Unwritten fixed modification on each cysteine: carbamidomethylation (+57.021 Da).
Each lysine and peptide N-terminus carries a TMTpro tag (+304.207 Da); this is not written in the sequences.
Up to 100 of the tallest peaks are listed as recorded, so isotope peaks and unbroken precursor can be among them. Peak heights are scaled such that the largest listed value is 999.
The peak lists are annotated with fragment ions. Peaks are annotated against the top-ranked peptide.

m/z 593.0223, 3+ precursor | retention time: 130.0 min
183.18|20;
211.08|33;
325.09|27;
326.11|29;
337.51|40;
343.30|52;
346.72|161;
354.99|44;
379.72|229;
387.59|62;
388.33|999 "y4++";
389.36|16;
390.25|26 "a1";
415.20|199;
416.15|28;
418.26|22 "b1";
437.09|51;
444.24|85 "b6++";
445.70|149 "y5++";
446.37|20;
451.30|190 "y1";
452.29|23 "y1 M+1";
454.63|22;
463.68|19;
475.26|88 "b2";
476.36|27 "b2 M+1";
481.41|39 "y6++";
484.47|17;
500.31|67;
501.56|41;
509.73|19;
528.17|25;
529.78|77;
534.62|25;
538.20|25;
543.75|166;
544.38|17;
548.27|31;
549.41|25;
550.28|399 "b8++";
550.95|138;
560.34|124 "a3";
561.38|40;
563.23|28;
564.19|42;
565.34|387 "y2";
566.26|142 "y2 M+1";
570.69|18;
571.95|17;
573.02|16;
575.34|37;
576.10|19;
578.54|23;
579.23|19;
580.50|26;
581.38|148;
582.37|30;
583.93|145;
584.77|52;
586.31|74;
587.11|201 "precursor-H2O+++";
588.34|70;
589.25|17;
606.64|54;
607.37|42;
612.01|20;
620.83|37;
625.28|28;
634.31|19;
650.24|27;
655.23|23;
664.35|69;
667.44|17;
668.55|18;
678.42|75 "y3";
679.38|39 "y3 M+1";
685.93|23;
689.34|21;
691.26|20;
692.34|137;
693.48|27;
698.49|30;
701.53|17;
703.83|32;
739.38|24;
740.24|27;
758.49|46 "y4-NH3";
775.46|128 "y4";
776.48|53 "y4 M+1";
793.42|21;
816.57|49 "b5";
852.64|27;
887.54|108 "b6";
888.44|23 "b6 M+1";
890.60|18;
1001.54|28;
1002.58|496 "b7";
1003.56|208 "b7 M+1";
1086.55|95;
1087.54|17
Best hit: IGIPMADPINK
Probability correct: 99%
Other candidates: none found
Mods: only the fixed ones
Formula: C68[13C]14H139N15[15N]4O21S
Calculated monoisotopic mass: 1776.0465 Da
Precursor error: -0.8 ppm
Backbone bonds with an ion: 8 of 10
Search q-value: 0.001
Precursor neutral mass: 1776.045 Da

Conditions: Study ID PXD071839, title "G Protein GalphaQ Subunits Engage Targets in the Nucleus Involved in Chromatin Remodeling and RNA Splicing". In terms of species, the sample is from Homo sapiens. Conditions of this sample: strain: HEK293A; material: cells; extract: streptavidin pulldown of biotinylated proteins; multiplexed conditions: Galphaq(Q209L)-TurboID, Galphaq(wild type)-TurboID, TurboID-CaaX control. Protease for the digest: trypsin. The instrument in this experiment was Orbitrap Fusion; ions were fragmented by CID. Fragment masses are of low resolution, good to about 0.5 m/z.